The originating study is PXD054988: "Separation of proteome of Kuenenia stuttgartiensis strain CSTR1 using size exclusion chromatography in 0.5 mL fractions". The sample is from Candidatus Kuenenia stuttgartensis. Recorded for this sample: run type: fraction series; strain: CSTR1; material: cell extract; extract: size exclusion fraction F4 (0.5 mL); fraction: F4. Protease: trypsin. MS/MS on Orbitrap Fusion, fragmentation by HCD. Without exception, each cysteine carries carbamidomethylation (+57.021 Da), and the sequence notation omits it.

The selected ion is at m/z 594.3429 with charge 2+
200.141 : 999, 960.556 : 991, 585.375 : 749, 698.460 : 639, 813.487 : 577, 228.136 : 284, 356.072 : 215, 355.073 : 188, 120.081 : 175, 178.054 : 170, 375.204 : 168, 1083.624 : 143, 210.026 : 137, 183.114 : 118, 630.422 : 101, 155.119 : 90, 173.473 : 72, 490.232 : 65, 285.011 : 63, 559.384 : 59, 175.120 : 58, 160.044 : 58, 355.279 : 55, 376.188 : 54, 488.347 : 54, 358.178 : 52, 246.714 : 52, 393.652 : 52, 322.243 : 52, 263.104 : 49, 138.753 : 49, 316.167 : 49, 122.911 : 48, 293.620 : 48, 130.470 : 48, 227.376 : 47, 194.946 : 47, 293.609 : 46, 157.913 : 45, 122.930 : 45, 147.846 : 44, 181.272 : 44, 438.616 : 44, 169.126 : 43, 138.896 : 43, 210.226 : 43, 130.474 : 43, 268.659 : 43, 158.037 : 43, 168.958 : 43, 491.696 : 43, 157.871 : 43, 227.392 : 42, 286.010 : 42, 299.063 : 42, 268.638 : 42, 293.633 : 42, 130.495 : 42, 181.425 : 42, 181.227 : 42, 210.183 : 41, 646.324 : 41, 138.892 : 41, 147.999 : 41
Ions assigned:
y1	175.12
y5	585.38
y6	698.46
y7	813.49
y8	960.56
b2	228.14
b3	375.20
b4	490.23
b3-NH3	358.18
a2	200.14
int. FD	263.10
int. LFD	376.19
imm F	120.08
Plausible peptides:
1) NLFDLPLTVR, near certain
Mods: none
Molecular formula: C55H90N14O15
Calculated monoisotopic mass: 1186.6710 Da
Mass error: +0.2 ppm
Explained intensity: 61%
Bonds covered: 5 of 9